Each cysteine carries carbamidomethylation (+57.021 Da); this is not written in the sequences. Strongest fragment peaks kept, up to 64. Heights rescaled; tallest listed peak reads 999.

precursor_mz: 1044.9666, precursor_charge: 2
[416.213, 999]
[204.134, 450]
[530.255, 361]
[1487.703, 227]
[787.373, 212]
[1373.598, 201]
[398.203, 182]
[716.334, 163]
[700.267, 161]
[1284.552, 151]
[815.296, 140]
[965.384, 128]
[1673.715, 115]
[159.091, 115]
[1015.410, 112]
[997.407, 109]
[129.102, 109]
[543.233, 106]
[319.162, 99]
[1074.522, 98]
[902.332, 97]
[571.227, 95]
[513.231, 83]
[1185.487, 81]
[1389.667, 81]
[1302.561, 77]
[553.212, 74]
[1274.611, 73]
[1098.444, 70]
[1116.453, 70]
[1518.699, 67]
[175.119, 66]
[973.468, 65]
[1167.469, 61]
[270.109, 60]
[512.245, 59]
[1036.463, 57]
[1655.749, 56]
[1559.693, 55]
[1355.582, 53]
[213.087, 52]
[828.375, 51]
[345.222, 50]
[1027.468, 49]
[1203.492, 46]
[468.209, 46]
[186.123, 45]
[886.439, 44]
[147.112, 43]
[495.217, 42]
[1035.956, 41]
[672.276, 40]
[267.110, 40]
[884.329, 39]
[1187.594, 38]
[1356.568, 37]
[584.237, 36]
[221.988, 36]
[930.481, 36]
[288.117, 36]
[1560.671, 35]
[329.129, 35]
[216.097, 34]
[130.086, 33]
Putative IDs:
1. MSQSHEDSLTSVAWNPDGK (99%)
Elemental formula: C87H133N25O33S; Calculated mass: 2087.9218 Da; Bond coverage: 15 of 18; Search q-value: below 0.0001; Protein's organism: Mus musculus; Neutral mass: 2087.919 Da
Interpreted peaks:
y1-H2O	129.102
y1-NH3	130.086
y1	147.112
imm. W	159.091
y2-H2O	186.123
y2	204.134
internal PD	213.087
internal SQ	216.097
internal HE	267.110
internal PDG	270.109
y3	319.162
b3-H2O	329.129
y4-H2O	398.203
y4	416.213
y5-H2O	512.245
y5-NH3	513.231
y5	530.255
a5	543.233
b5-H2O	553.212
b5	571.227
a6	672.276
b6	700.267
y6	716.334
y7	787.373
b7	815.296
y15^2	828.375
b8-H2O	884.329
y8	886.439
b8	902.332
y9	973.468
b9-H2O	997.407
b9	1015.410
prec-H2O^2	1035.956
prec-NH3^2	1036.463
y10	1074.522
b10-H2O	1098.444
b10	1116.453
b11-H2O	1185.487
y11	1187.594
b11	1203.492
b12-H2O	1284.552
b12	1302.561
b13-H2O	1355.582
b13-NH3	1356.568
b13	1373.598
y13	1389.667
y14	1518.699
b14	1559.693
y15	1655.749
b15	1673.715

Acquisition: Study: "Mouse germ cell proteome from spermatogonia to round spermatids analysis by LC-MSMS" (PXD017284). Sampled organism(s): Mus musculus. Sample details: material: male germ cells; time: round spermatids; fraction: fraction 1. The proteins had been digested by trypsin. Data were collected with HCD fragmentation on Q Exactive HF.